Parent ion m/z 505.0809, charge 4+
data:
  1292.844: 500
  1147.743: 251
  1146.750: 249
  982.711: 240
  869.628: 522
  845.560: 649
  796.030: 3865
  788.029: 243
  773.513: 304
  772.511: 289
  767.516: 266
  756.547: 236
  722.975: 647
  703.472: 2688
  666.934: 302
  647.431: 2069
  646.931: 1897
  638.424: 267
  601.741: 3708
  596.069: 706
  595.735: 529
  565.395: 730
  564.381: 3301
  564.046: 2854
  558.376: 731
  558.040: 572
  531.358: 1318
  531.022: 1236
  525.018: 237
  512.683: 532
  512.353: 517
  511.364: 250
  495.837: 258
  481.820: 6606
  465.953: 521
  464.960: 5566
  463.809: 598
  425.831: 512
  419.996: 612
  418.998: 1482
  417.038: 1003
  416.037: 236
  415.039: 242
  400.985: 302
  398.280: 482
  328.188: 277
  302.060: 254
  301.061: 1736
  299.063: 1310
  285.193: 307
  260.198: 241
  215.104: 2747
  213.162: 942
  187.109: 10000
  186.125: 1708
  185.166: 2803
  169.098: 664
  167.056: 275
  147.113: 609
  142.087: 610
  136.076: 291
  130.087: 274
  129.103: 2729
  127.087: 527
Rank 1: DVIVGKIYFLLVRIKIK, 99%
Calculated monoisotopic mass: 2016.2863 Da
Explained intensity: 63%
Bonds covered: 12 of 16
Organism: Homo sapiens
Observed mass: 2016.294 Da
Stretches of unproven order: D1-V2, V12-K15
Explained peaks: a2 = 187.109, y13++ = 796.030, y15+++ = 601.741, y14+++ M+1 = 564.381, y14+++ = 564.046, internal VI-CO = 185.166, b2 = 215.104, y1-H2O = 129.103, y11++ = 703.472, y10++ M+1 = 647.431, y10++ = 646.931, internal GK = 186.125, y13+++ M+1 = 531.358, y13+++ = 531.022, internal VI = 213.162, y9++ = 565.395, y14++ = 845.560, y1 = 147.113, y7 = 869.628, y10 = 1292.844, internal IVGK = 398.280, internal VGK = 285.193, Imm-Y = 136.076, b3 = 328.188, y1-NH3 = 130.087, y10-NH3++ = 638.424, y12++ = 767.516, y2 = 260.198, y8 = 982.711, y6 = 756.547

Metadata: In terms of species, the sample is from Homo sapiens. Protease used: trypsin. For these spectra the fragmentation method was HCD.